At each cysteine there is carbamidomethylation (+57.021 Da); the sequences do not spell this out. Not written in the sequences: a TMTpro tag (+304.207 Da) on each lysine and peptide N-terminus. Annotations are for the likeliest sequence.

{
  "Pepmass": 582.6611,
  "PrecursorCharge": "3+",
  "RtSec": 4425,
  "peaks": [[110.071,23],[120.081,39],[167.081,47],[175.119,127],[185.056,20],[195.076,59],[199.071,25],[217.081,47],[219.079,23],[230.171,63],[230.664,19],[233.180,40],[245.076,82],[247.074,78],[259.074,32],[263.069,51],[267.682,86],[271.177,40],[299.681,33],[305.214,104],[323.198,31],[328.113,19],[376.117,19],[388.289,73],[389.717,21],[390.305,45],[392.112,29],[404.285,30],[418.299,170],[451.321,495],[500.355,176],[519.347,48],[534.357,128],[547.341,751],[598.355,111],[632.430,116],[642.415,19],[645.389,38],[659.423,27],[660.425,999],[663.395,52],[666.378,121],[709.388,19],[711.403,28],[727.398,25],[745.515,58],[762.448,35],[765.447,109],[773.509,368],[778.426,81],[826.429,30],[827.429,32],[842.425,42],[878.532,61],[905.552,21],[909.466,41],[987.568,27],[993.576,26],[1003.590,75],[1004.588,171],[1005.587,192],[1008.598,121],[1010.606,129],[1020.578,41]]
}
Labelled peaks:
y1	451.321
y2	598.355
y2^2	299.681
y3	727.398
y4	842.425
b1	418.299
b2	547.341
b3	660.425
b4	773.509
y2-CH4SO	534.357
y2-CH4SO^2	267.682
y3-CH4SO	663.395
y3-H2O	709.388
y4-CH4SO	778.426
y5-CH4SO	909.466
b3-H2O	642.415
a1	390.305
a2	519.347
a3	632.430
a4	745.515
int DE-CO	217.081
int MD-CO	219.079
int DE	245.076
int MD	247.074
int MDE	376.117
int DEM[+15.9949]	392.112
whole tag	305.214
Peptide: LELIMDEM[+15.9949]K
Conf.: 0.99
Also possible: none
Mods: oxidation on M8
Elemental formula: C64[13C]14H134N12[15N]4O23S2
Monoisotopic mass: 1744.9600 Da
Explained intensity: 65%
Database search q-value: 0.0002
Precursor neutral mass: 1744.961 Da
Order taken from the database: none
Likely interfering peptide: VFDVIIR (2+, m/z 583.37): y1 175.119, y4 500.355, b3 666.378, y6 762.448, b4 765.447, b5 878.532

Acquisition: Source species: Homo sapiens. The sample: material: cells. enzyme=trypsin. Tandem mass spectra were obtained by HCD.